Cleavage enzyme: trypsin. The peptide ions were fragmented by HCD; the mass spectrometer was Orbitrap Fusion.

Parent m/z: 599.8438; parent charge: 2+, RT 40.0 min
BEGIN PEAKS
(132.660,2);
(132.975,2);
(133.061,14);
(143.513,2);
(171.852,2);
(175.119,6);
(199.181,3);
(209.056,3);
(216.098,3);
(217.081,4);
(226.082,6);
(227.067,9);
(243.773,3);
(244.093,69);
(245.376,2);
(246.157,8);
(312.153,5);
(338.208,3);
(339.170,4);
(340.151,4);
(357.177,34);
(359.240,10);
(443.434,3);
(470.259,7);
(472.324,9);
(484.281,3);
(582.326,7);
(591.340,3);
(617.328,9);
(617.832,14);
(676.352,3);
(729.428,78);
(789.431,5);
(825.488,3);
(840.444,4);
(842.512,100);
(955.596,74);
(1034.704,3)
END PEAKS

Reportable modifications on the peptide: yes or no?
No reportable modification.

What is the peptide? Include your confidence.
DQLLEQLLAR
Confidence: very high, 99%

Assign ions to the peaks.
y1: 175.119
y2: 246.157
y3: 359.240
y4: 472.324
y6: 729.428
y7: 842.512
y8: 955.596
b2: 244.093
b3: 357.177
b4: 470.259
b7: 840.444
y7-NH3: 825.488
b2-H2O: 226.082
b2-NH3: 227.067
b3-H2O: 339.170
b3-NH3: 340.151
a2: 216.098
int. QLLE: 484.281

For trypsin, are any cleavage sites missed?
No.

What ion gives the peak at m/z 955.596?
m/z 955.596 is y8: the last 8 residues (LLEQLLAR), charge 1+.

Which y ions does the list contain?
y1, y2, y3, y4, y6, y7 and y8.